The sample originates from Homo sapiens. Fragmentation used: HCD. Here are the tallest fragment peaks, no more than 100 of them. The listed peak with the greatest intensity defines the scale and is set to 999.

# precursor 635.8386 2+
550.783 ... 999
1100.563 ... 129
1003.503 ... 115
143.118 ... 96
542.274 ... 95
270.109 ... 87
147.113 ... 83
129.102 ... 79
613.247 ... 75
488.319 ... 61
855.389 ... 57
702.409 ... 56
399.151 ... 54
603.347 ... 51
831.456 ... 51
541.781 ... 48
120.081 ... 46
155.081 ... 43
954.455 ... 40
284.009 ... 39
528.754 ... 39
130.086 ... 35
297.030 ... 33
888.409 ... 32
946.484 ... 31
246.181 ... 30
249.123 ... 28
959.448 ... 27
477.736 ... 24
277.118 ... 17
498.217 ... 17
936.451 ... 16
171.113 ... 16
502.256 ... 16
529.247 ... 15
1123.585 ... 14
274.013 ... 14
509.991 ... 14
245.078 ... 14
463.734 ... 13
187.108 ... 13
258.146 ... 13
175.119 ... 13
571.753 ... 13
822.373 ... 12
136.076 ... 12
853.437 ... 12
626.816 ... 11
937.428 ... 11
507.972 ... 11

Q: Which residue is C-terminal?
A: K, lysine.

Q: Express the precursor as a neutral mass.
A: The calculation (m/z − 1.00728) × 2 returns 1269.663 Da.

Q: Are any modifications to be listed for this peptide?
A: No modification to report.

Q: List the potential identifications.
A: GLPGDEVDNKVK (very strong)

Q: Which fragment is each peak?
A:
129.102 → y1-H2O
130.086 → y1-NH3
143.118 → a2
147.113 → y1
155.081 → internal-PG
171.113 → b2
245.078 → internal-DE
246.181 → y2
270.109 → internal-PGD
399.151 → internal-PGDE
488.319 → y4
498.217 → internal-PGDEV
502.256 → y9^2
541.781 → y10-H2O^2
542.274 → y10-NH3^2
550.783 → y10^2
603.347 → y5
613.247 → internal-PGDEVD
702.409 → y6
831.456 → y7
946.484 → y8
1003.503 → y9
1100.563 → y10

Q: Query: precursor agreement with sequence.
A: Using the theoretical m/z of 635.8355, one obtains an error of +4.8 ppm.